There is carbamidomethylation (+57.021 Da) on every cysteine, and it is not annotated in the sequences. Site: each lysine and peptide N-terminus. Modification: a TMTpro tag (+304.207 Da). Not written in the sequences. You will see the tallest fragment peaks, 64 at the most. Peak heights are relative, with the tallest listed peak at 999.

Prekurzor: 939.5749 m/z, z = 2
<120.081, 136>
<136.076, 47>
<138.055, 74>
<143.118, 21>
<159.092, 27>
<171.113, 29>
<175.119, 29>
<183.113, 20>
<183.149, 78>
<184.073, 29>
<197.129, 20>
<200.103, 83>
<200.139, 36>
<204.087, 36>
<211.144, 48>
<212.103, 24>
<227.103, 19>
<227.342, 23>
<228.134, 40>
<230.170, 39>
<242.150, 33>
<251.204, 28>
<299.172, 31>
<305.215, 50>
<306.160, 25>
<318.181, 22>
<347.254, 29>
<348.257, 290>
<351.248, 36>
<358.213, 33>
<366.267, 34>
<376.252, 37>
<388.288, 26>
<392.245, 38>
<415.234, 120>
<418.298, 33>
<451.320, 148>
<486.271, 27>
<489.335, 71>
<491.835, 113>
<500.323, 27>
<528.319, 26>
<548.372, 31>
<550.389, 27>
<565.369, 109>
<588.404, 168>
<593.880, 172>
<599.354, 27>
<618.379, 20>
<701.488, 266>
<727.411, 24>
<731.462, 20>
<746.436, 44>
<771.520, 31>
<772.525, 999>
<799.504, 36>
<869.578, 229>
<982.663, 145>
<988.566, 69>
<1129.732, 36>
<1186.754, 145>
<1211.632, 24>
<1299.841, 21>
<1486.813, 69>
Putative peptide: ALVIAPLFGIAQVVY (confidence 99%)
Elemental formula: C86[13C]7H149N17[15N]2O21
Monoisotopic mass: 1877.1351 Da
Error: +0.1 ppm
Intensity explained: 67%
Protein: Mitochondrial glutamate carrier 1 (Slc25a22, A0A0G2K5L2)
Taxon: Rattus norvegicus
Neutral mass: 1877.135 Da
Labelled peaks: 376.25 b1, 489.34 b2, 588.40 b3, 701.49 b4, 772.53 b5, 869.58 b6, 982.66 b7, 1129.73 b8, 1186.75 b9, 1299.84 b10, 348.26 a1, 143.12 internal GI-CO, 171.11 internal GI, 183.15 internal PL-CO, 200.10 internal AQ, 200.14 internal QV-CO, 211.14 internal PL, 228.13 internal QV, 242.15 internal GIA, 299.17 internal AQV, 318.18 internal LFG, 358.21 internal PLF, 415.23 internal PLFG, 528.32 internal PLFGI, 599.35 internal PLFGIA, 120.08 Imm-F, 136.08 Imm-Y, 305.22 tag ion

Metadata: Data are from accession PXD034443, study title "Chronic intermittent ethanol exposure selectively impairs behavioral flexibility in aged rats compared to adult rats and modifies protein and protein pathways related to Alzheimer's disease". The sample material stems from Rattus norvegicus. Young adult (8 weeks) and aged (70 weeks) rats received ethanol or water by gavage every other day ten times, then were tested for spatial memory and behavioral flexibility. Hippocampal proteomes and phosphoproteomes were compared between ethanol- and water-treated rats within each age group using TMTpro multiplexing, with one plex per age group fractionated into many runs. Conditions of this sample: material: hippocampus; time: young adult (8 weeks old at start); tmt mix: ethanol gavage and water gavage rats; fraction: 7. Cleaved with trypsin. Instrument for these spectra: Q Exactive HF.